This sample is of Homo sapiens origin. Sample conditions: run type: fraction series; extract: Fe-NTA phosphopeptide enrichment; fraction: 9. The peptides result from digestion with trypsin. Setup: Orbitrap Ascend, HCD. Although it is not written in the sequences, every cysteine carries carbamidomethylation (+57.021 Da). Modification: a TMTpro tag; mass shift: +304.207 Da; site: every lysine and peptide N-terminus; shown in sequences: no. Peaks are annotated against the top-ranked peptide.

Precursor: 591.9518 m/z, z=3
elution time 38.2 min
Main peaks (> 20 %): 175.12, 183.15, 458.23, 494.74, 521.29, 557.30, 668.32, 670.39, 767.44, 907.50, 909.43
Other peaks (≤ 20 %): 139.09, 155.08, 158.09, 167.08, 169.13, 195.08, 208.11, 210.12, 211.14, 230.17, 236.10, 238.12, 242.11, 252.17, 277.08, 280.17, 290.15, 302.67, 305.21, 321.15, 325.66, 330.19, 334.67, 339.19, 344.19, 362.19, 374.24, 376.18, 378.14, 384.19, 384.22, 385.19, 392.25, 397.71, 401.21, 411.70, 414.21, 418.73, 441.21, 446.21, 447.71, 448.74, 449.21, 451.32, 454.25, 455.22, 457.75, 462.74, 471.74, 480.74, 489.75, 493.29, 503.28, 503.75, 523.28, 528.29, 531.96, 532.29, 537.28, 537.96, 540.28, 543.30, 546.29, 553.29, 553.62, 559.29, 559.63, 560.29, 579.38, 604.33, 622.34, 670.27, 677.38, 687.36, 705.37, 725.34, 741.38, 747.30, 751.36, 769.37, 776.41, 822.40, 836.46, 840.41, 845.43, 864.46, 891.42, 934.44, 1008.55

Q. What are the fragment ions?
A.
y1 +R 175.12
y3 +PE 401.21
y4 +G 458.23
y5 +V 557.30
y6 +L 670.39
y7 +P 767.44
y7^2 384.22
y8 +S(+79.97) 934.44
b1 +S 392.25
b2 +E 521.29
b3 +M(+15.99) 668.32
b4 +T 769.37
b5 +A 840.41
y1-17 158.09
y3-17 384.19
y4-17 441.21
y5-17 540.28
y8-98 836.46
y8-98^2 418.73
y9-98 907.50
y9-98^2 454.25
y10-98 1008.55
b2-18 503.28
b3-64 604.33
b4-64 705.37
b4-18 751.36
b5-64 776.41
b5-18 822.40
b6-98 909.43
a2 493.29
a4 741.38
precursor-98^3 559.29
internal-GP 155.08
internal-PL-28 183.15
internal-PL 211.14
internal-EM(+15.99) 277.08
internal-S(+79.97)PL 378.14
cleaved tag 305.21
precursor-98^3+i 559.63

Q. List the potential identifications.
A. SEM(+15.99)TAS(+79.97)PLVGPER
Posterior probability: 99%